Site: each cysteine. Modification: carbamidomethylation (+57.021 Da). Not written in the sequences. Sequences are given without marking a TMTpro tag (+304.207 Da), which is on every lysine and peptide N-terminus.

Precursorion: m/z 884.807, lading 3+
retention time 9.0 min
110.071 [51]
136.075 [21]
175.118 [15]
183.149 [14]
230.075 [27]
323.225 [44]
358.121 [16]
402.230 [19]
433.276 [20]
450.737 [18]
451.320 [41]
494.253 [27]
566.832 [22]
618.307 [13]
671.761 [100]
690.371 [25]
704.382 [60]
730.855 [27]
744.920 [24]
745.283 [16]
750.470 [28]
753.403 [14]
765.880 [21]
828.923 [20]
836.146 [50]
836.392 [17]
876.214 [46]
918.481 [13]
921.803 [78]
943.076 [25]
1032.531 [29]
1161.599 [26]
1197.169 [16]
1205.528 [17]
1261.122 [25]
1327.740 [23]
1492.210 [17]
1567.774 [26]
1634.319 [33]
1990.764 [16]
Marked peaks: {"immonium H": 110.071, "immonium Y": 136.075, "b(1)": 433.276, "y(1)": 451.320, "b(3)": 690.371, "b(9)++": 730.855, "y(4)": 750.470, "b(5)": 918.481, "b(6)": 1032.531}
Peptide: QEQIDNQYHSLLELGEK
Reliability: high, 90%
Molecular formula: C104[13C]14H188N26[15N]4O38; Share of listed intensity explained: 22%; Bond coverage: 7 of 16; Protein: Isoform 3 of Spectrin alpha chain, non-erythrocytic 1 (SPTAN1, Q13813-3); Precursor neutral mass: 2651.399 Da

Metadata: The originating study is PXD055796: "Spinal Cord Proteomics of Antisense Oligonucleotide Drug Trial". The sample under study is from Homo sapiens. Sample details: run type: fraction series; material: spinal cord tissue; extract: high-pH reversed-phase peptide fraction; fraction: 60. Cleavage enzyme: trypsin. Fragmentation was carried out by HCD, with Orbitrap Astral as the instrument.